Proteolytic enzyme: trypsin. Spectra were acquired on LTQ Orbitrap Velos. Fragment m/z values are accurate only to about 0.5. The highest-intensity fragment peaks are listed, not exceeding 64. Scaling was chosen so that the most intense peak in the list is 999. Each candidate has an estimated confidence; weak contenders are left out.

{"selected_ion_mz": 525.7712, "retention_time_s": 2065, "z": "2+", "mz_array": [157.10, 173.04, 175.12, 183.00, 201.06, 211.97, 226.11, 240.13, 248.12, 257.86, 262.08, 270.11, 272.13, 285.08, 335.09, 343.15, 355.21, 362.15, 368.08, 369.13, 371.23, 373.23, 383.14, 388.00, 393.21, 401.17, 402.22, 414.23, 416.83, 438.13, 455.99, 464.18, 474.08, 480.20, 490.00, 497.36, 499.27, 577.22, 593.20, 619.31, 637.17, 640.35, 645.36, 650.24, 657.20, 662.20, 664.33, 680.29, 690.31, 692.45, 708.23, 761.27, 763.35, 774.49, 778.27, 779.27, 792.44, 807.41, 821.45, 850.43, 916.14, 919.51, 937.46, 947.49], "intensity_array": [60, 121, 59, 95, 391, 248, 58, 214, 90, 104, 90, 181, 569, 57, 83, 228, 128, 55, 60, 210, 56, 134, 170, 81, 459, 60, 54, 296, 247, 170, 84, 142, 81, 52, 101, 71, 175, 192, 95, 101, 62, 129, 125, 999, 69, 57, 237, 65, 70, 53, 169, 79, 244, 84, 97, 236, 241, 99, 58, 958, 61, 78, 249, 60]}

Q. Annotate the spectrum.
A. 173.04: a2, 183.00: b2-H2O, 201.06: b2, 248.12: y2, 270.11: b3-H2O, 335.09: y3, 373.23: a4, 383.14: b4-H2O, 401.17: b4, 464.18: y4, 593.20: y5, 650.24: y6, 763.35: y7, 850.43: y8, 919.51: y9-H2O, 937.46: y9

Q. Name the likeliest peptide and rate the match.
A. ISSLGEESTK (very high)